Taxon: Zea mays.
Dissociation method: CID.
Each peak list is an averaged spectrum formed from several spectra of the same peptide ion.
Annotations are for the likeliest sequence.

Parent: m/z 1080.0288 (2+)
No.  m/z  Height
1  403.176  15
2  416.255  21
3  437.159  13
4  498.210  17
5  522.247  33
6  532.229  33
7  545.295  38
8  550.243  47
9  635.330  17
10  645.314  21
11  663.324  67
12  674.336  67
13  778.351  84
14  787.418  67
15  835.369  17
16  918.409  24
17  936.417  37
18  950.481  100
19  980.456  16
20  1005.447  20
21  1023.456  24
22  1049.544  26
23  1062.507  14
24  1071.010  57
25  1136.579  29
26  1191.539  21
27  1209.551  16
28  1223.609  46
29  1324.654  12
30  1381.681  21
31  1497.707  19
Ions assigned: y3+ +LQR (416.255), y4+ +E (545.295), y5+ +E (674.336), y6+ +L (787.418), y7+ +Y (950.481), y8+ +V (1049.544), y9+ +S (1136.579), y10+ +S (1223.609), y11+ +T (1324.654), y12+ +G (1381.681), b4+ (403.176), b5+ +F (550.243), b6+ +L (663.324), b7+ +D (778.351), b8+ +G (835.369), b9+ +T (936.417), b10+ +S (1023.456), b12+ +SV (1209.551), b5-H2O+ (532.229), b6-H2O+ (645.314), b9-H2O+ (918.409), b10-H2O+ (1005.447), b12-H2O+ (1191.539), a5+ (522.247), a6+ (635.330), parent-H2O++ (1071.010), internal SDSF (437.159)
Best hit: LSDSFLDGTSSVYLEELQR
ID confidence: firm
Modifications: none
Monoisotopic mass: 2158.0430 Da